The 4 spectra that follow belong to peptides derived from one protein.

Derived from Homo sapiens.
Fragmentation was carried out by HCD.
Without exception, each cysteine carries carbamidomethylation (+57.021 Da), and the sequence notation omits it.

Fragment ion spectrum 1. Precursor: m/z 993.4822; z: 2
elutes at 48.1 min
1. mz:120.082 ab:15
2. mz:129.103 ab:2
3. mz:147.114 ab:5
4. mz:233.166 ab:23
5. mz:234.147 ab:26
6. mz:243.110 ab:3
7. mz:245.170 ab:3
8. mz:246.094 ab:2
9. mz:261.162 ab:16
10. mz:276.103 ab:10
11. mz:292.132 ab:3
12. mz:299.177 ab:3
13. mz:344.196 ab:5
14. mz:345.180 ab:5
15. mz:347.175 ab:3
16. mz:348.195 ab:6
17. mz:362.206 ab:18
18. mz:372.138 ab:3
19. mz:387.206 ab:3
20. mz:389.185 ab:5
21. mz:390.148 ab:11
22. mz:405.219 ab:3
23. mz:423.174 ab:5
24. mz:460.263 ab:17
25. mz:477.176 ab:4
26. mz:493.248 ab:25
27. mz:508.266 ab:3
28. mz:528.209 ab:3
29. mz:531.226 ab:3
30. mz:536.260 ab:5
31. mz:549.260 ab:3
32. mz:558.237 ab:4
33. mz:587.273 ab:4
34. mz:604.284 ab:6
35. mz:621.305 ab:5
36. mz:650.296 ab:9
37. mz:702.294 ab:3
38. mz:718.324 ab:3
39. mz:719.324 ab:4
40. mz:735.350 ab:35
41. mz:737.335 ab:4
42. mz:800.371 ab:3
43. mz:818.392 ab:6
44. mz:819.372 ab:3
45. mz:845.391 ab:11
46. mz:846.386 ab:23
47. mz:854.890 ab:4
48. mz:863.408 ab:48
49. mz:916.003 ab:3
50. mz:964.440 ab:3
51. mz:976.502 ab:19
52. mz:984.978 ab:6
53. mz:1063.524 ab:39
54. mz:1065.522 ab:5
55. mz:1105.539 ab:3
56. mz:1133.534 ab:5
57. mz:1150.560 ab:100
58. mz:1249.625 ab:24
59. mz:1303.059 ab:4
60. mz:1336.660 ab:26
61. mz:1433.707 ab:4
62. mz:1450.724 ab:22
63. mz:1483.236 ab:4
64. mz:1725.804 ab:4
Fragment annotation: 120.082 (Imm-F), 129.103 (y1-H2O), 147.114 (y1), 233.166 (a2), 234.147 (y2), 243.110 (internal QN), 246.094 (internal MN), 261.162 (b2), 276.103 (internal SGM), 292.132 (internal FSG), 344.196 (y3-H2O), 345.180 (y3-NH3), 348.195 (b3), 362.206 (y3), 387.206 (b4-H2O), 390.148 (internal SGMN), 405.219 (b4), 423.174 (internal FSGM), 493.248 (y4), 508.266 (a5), 536.260 (b5), 604.284 (y5-NH3), 621.305 (y5), 650.296 (b6), 718.324 (y6-NH3), 719.324 (b7-H2O), 735.350 (y6), 737.335 (b7), 818.392 (b8-H2O), 819.372 (b8-NH3), 845.391 (y7-H2O), 846.386 (y7-NH3), 854.890 (y16-NH3^2), 863.408 (y7), 976.502 (y8), 984.978 (precursor-NH3^2), 1063.524 (y9), 1105.539 (b11-H2O), 1133.534 (y10-NH3), 1150.560 (y10), 1249.625 (y11), 1336.660 (y12), 1450.724 (y13), 1725.804 (y16)
Assignment: LFSGMNSVSSIQNQMQSK
Conf.: secure
Competing matches: none

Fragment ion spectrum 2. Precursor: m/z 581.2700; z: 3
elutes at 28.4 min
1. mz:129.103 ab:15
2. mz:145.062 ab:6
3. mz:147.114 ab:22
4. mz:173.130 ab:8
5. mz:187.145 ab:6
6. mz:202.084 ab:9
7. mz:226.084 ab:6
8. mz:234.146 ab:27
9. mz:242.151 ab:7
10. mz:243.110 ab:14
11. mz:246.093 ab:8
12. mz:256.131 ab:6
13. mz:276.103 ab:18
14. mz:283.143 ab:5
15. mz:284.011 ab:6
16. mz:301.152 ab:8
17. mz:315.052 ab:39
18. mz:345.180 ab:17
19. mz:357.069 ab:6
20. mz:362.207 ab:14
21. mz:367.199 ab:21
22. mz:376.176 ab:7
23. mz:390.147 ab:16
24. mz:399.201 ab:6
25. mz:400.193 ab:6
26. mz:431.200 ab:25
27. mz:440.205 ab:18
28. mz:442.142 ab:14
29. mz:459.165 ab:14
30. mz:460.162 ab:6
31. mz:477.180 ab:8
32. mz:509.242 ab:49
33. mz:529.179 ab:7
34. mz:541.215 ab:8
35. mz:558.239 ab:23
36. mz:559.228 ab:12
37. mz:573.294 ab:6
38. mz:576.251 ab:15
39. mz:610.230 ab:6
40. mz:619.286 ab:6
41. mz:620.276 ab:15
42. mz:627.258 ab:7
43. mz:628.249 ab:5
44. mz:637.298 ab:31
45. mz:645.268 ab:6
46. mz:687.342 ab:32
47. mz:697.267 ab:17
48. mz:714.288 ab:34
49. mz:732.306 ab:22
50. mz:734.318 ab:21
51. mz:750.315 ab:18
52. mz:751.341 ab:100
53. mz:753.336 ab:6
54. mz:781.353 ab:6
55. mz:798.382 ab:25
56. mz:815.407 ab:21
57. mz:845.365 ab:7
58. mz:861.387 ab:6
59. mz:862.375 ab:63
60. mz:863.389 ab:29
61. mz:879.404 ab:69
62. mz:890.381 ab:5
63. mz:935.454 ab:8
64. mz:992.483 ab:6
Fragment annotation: 129.103 (y1-H2O), 145.062 (b2), 147.114 (y1), 202.084 (internal NS), 234.146 (y2), 242.151 (internal IQ), 243.110 (internal QN), 246.093 (internal MN), 276.103 (b3), 283.143 (internal NSV-H2O), 301.152 (internal NSV), 345.180 (y3-NH3), 362.207 (y3), 376.176 (y6^2), 390.147 (b4), 431.200 (y7-H2O^2), 440.205 (y7^2), 459.165 (b5-H2O), 477.180 (b5), 509.242 (y4), 558.239 (b6-H2O), 559.228 (b6-NH3), 576.251 (b6), 619.286 (y5-H2O), 620.276 (y5-NH3), 637.298 (y5), 645.268 (b7-H2O), 687.342 (y6-CH4SO), 732.306 (b8-H2O), 734.318 (y6-NH3), 750.315 (b8), 751.341 (y6), 815.407 (y7-CH4SO), 861.387 (y7-H2O), 862.375 (y7-NH3), 863.389 (b9), 879.404 (y7), 992.483 (y8)
Assignment: SGMNSVSSIQNQM[Oxidation]QSK
Conf.: secure
Competing matches: none

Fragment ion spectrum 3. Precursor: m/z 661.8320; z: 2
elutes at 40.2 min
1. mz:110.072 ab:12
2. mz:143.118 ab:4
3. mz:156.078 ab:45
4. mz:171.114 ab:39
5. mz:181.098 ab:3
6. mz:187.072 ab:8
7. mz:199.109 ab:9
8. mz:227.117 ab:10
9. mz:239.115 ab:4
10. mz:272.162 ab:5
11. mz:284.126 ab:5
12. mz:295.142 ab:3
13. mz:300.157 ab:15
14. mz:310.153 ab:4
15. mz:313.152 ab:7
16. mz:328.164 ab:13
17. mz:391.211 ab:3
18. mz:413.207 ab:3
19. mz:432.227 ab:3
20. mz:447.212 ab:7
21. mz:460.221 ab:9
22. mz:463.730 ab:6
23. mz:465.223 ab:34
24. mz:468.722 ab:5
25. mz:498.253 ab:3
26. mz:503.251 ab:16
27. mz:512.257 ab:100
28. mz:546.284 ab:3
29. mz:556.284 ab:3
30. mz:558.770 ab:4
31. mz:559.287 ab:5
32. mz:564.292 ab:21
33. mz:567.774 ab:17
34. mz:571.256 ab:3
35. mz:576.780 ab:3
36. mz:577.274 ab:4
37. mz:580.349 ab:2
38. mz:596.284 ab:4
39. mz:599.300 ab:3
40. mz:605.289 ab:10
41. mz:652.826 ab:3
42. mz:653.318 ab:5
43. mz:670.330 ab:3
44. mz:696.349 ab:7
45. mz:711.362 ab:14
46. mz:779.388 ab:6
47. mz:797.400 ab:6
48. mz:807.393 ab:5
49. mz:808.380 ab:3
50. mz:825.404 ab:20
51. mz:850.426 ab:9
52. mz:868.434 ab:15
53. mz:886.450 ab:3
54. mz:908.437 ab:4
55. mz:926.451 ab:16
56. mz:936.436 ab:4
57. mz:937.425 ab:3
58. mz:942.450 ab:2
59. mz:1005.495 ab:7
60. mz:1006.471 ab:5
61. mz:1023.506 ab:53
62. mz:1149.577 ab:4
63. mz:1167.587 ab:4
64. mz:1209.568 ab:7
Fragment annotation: 110.072 (Imm-H), 143.118 (a2), 156.078 (y1), 171.114 (b2), 181.098 (internal PT-H2O), 187.072 (internal GE), 199.109 (internal PT), 227.117 (y2), 239.115 (internal HT), 272.162 (a3), 284.126 (internal GEP), 295.142 (internal PTN-H2O), 300.157 (b3), 310.153 (y3-H2O), 313.152 (internal PTN), 328.164 (y3), 413.207 (y7^2), 447.212 (y4-H2O), 460.221 (internal PTNF), 463.730 (y8^2), 465.223 (y4), 498.253 (b5), 503.251 (y9-H2O^2), 512.257 (y9^2), 546.284 (y5-H2O), 559.287 (internal PTNFV), 564.292 (y5), 567.774 (y10-H2O^2), 576.780 (y10^2), 596.284 (y11-H2O^2), 605.289 (y11^2), 652.826 (precursor-H2O^2), 653.318 (precursor-NH3^2), 696.349 (internal PTNFVH), 711.362 (y6), 807.393 (y7-H2O), 808.380 (y7-NH3), 825.404 (y7), 908.437 (y8-H2O), 926.451 (y8), 1005.495 (y9-H2O), 1006.471 (y9-NH3), 1023.506 (y9), 1149.577 (b11-H2O), 1167.587 (b11), 1209.568 (y11)
Assignment: IGEPTNFVHTAH
Conf.: secure
Competing matches: none

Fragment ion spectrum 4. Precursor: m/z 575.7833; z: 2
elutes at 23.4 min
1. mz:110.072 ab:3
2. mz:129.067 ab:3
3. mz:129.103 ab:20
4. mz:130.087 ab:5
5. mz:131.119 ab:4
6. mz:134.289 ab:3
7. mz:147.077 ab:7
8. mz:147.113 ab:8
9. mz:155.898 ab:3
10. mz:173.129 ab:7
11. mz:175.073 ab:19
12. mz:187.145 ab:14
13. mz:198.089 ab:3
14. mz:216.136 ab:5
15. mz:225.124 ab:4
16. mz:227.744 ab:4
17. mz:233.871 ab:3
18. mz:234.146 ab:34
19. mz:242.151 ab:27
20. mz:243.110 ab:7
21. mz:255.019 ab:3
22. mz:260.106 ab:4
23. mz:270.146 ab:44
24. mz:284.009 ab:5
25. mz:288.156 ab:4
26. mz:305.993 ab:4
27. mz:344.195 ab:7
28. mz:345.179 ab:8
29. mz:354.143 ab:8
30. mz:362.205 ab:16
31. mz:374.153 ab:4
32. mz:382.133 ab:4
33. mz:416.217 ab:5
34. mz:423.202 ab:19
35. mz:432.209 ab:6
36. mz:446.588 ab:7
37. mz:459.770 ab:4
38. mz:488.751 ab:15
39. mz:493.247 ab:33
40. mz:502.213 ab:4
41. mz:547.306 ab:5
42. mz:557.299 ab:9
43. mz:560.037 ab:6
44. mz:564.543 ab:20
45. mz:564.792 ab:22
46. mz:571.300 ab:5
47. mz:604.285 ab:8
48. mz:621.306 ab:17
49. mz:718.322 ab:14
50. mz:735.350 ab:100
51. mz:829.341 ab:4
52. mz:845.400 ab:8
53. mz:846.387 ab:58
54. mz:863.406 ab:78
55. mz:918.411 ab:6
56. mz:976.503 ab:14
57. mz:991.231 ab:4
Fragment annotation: 129.103 (y1-H2O), 130.087 (y1-NH3), 147.077 (a2), 147.113 (y1), 175.073 (b2), 216.136 (y2-H2O), 234.146 (y2), 242.151 (internal IQ), 243.110 (internal QN), 260.106 (internal QM), 270.146 (b3-H2O), 288.156 (b3), 344.195 (y3-H2O), 345.179 (y3-NH3), 362.205 (y3), 374.153 (internal NQM), 416.217 (b4), 423.202 (y7-H2O^2), 432.209 (y7^2), 488.751 (y8^2), 493.247 (y4), 502.213 (internal QNQM), 604.285 (y5-NH3), 621.306 (y5), 718.322 (y6-NH3), 735.350 (y6), 845.400 (y7-H2O), 846.387 (y7-NH3), 863.406 (y7), 976.503 (y8)
Assignment: SSIQNQMQSK
Conf.: secure
Competing matches: none

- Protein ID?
  CDC42 small effector protein 2 (CDC42SE2, Q9NRR3).

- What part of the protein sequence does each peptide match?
  IGEPTNFVHTAH (29-40), LFSGMNSVSSIQNQMQSK (46-63), SGMNSVSSIQNQMQSK (48-63), SSIQNQMQSK (54-63).

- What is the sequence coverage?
  Sequence coverage is 36% (30 of 84 residues).